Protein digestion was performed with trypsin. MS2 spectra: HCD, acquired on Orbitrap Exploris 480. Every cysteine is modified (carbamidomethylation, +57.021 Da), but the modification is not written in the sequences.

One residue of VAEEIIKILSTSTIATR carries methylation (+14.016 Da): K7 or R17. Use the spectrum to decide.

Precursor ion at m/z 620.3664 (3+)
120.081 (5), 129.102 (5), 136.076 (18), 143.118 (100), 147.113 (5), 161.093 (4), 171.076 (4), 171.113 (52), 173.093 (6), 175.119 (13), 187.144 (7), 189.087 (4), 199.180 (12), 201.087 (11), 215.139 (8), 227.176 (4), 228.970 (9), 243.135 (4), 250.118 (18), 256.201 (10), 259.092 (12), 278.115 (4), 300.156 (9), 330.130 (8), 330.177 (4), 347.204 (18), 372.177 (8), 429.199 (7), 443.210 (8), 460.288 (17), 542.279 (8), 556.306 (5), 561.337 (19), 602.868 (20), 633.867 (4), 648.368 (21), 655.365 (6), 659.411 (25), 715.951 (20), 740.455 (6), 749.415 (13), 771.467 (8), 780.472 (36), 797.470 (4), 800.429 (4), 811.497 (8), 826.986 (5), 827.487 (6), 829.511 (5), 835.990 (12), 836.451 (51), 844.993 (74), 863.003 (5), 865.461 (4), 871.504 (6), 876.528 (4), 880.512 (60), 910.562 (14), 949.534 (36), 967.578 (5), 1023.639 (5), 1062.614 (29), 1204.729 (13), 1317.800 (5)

Compatible with y8 at 836.451, y9 at 949.534 and y10 at 1062.614: K7. Not compatible: R17. K7 bears the modification, and the peptide is VAEEIIK(me)ILSTSTIATR.

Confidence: high, 90%
What each peak is:
y1: 175.12
y3: 347.20
y4: 460.29
y5: 561.34
y6: 648.37
y7: 749.42
y8: 836.45
y9: 949.53
y10: 1062.61
y11: 1204.73
y11²⁺: 602.87
y12: 1317.80
y12²⁺: 659.41
y13²⁺: 715.95
y14²⁺: 780.47
y15²⁺: 844.99
y16²⁺: 880.51
b2: 171.11
b3: 300.16
b4: 429.20
b5: 542.28
b6: 655.37
b7: 797.47
b8: 910.56
b9: 1023.64
y3-NH3: 330.18
y14-H2O²⁺: 771.47
y15-H2O²⁺: 835.99
y16-H2O²⁺: 871.50
a2: 143.12
int(ST-CO): 161.09
int(ST-H2O): 171.08
int(AT): 173.09
int(TI-CO): 187.14
int(ST): 189.09
int(II-CO): 199.18
int(AE): 201.09
int(TI): 215.14
int(II): 227.18
int(EI): 243.14
int(IK(me)): 256.20
int(EE): 259.09
int(AEE): 330.13
int(EEI): 372.18